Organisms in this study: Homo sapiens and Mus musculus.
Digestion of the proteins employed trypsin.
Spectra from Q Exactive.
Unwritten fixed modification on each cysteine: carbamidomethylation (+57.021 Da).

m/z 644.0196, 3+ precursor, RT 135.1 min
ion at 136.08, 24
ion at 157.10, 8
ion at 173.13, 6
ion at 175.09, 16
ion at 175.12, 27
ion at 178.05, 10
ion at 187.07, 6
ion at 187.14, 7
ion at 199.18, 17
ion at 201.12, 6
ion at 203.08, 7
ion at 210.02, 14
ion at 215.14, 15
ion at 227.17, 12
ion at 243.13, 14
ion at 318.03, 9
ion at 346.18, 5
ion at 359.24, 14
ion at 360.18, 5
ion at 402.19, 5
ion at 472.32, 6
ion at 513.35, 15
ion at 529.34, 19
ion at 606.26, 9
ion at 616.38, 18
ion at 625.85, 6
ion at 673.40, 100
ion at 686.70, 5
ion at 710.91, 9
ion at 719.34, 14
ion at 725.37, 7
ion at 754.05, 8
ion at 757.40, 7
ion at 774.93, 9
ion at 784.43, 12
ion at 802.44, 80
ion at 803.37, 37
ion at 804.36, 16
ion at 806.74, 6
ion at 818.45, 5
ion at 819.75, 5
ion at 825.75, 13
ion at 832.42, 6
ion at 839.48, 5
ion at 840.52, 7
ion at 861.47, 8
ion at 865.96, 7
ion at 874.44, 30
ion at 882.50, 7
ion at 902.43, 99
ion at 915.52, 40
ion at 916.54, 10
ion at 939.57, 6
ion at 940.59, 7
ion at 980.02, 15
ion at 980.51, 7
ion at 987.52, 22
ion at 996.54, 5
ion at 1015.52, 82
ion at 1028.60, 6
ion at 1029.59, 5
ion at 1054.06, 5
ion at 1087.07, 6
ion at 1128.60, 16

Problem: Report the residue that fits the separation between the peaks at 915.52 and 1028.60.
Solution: A gap of 113.08 fits leucine or isoleucine (L/I), residue mass 113.08.

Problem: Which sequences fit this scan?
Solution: [Gln->pyro-Glu]-QISRDYGVLLEGSGLALR
How sure: secure, 99%
Competing matches: -

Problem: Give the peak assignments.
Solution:
- 136.08: imm. Y
- 157.10: int GV
- 173.13: int IS-CO
- 175.12: y1
- 187.07: int EG
- 199.18: int LL-CO
- 201.12: int IS
- 215.14: int LE-CO
- 227.17: int LL
- 243.13: int LE
- 359.24: y3
- 402.19: b7 2+
- 472.32: y4
- 529.34: y5
- 673.40: y7
- 784.43: y8-H2O
- 802.44: y8
- 803.37: b7
- 874.44: a8
- 902.43: b8
- 915.52: y9
- 987.52: a9
- 1015.52: b9
- 1028.60: y10
- 1128.60: b10

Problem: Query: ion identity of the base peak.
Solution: The ion at m/z 673.40 is y7, corresponding to the last 7 residues (GSGLALR), charge 1+.

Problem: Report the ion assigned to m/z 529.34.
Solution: Peak m/z 529.34 -> y5: the last 5 residues (GLALR), charge 1+.

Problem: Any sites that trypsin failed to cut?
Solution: 1 missed, following R4.

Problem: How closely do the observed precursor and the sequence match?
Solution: theoretical_mz=644.0179; error=+2.6 ppm.